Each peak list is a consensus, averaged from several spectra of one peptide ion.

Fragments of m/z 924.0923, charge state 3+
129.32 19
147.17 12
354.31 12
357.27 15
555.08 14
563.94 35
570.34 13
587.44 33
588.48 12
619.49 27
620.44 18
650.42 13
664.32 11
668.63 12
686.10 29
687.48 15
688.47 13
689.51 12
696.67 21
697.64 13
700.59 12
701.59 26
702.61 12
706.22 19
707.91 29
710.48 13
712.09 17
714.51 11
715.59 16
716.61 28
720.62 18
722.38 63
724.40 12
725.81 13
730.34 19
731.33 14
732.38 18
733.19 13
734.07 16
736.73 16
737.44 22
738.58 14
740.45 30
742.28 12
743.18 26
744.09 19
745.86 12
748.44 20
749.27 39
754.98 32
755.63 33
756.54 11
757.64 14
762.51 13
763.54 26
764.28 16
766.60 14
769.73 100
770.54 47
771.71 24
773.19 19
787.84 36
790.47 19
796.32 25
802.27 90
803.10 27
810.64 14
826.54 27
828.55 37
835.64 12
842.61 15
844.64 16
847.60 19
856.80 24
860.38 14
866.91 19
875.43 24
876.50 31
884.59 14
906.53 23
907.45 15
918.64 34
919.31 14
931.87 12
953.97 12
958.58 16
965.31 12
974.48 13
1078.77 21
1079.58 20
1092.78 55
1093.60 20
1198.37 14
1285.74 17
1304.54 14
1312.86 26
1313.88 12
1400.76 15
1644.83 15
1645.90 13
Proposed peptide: GRTGQNQSELVDDEDQRSPAPNNDK
Estimated probability: 90%
PTMs: none
Elemental formula: C109H176N38O47
Share of listed intensity explained: 22%
Bonds covered: 10 of 24
Fragment annotation: 129.32 = y1-H2O | 147.17 = y1 | 354.31 = b4-H2O | 563.94 = y10++ | 570.34 = y5-NH3 | 587.44 = y5 | 588.48 = y5 M+1 | 686.10 = y12++ | 724.40 = b7-H2O | 737.44 = y7-H2O | 738.58 = y7-H2O M+1 | 742.28 = b7 | 755.63 = y7 | 756.54 = y7 M+1 | 842.61 = y8 | 958.58 = b9 | 965.31 = b17++ | 1092.78 = b20++ | 1198.37 = b22++ | 1285.74 = b12 | 1312.86 = b24++ | 1400.76 = b13 | 1644.83 = b15 | 1645.90 = b15 M+1

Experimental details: Sampled organism(s): Zea mays. Peptides were fragmented with HCD. MS2 resolution: low (0.5 m/z tolerance).